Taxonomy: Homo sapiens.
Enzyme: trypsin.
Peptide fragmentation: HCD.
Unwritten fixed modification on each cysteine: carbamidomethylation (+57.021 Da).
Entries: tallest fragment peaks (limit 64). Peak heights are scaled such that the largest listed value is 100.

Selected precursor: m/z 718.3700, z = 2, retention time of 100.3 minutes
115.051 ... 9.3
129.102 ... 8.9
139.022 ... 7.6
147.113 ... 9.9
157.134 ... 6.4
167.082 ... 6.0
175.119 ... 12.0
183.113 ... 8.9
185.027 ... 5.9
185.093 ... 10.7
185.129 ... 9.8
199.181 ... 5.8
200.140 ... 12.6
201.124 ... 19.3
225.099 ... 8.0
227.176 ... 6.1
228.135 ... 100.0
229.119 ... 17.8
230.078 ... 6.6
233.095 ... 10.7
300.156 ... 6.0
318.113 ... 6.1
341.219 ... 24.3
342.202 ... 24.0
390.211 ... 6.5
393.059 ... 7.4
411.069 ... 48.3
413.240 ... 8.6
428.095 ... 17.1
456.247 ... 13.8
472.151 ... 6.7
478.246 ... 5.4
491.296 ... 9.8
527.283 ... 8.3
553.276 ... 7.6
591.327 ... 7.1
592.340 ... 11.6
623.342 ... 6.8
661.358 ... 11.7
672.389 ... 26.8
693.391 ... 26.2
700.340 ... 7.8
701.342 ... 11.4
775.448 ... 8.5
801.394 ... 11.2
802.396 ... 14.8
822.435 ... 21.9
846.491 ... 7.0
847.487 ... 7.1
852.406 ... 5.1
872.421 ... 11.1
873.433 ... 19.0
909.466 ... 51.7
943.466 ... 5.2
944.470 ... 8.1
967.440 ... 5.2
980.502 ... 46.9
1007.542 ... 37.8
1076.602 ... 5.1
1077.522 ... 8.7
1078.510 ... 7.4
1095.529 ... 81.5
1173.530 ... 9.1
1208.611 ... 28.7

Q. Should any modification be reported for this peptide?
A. Yes - carbamylation on the N-terminus.

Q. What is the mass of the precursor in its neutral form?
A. 1434.725 Da, from (m/z − 1.00728) × 2.

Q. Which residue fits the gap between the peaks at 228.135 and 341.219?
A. The observed gap, 113.084, agrees with the residue mass of leucine or isoleucine (L/I), 113.084.

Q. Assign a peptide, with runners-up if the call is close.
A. (carb)-ALLDASETTSTRK (0.90)

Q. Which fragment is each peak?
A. b1 (115.05), y1-H2O (129.10), y1 (147.11), int. LL-CO (199.18), a2 (200.14), int. LD-CO (201.12), int. LL (227.18), b2 (228.14), int. LD (229.12), int. LDA (300.16), b3 (341.22), int. LLD (342.20), int. LLDA (413.24), b4 (456.25), y4 (491.30), b5 (527.28), y5 (592.34), y12^2+ (661.36), y6 (693.39), y7 (822.44), y8 (909.47), y9 (980.50), y10-H2O (1077.52), y10-NH3 (1078.51), y10 (1095.53), y11 (1208.61)
Further peaks fit a co-eluting peptide: EMNDAATFYTNR, charge 2, m/z 716.81; its peaks: y1 (175.12), y3 (390.21), y4 (553.28), y5 (700.34), y6 (801.39), y8 (943.47)